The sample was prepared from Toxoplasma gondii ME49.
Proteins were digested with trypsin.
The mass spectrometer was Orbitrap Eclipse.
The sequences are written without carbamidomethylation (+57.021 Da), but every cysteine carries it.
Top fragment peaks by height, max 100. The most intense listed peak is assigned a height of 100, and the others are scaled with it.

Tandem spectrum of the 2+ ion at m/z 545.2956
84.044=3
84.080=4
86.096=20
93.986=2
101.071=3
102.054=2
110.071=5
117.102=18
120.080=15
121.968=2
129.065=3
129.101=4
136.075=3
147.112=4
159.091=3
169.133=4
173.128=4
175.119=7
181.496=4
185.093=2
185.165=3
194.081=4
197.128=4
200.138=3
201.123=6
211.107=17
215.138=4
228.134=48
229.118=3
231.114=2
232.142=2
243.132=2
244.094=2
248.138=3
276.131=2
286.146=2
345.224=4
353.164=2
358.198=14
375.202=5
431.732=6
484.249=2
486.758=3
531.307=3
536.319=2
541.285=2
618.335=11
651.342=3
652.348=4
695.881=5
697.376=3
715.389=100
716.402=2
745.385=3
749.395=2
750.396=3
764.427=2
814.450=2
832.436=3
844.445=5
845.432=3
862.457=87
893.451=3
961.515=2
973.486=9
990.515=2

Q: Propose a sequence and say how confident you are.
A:
1) VQFPSWLGR	firm

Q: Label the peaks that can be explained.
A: y6 (715.389), y7 (862.457), b2 (228.134), imm(L/I) (86.096), b2-NH3 (211.107), imm(F) (120.080), y6^2 (358.198), y5 (618.335), y8-NH3 (973.486), y1 (175.119), y7^2 (431.732), y7-H2O (844.445), b3 (375.202), y3 (345.224), y4 (531.307), y8-H2O^2 (486.758), a2 (200.138), y7-NH3 (845.432), imm(Q) (101.071), imm(Q-NH3) (84.044), internal QF-CO (248.138), imm(W) (159.091), y6-H2O (697.376), internal PS (185.093), y2 (232.142), y8 (990.515), internal QF (276.131)

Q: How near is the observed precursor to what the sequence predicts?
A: With a calculated m/z of 545.2956, the error comes to -0.1 ppm.

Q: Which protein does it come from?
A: Replication factor C subunit 1 (TGME49_235170, S8GEA3), residues 1036 to 1044.

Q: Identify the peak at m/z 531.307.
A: The peak at m/z 531.307 is y4: the last 4 residues (WLGR), charge 1+.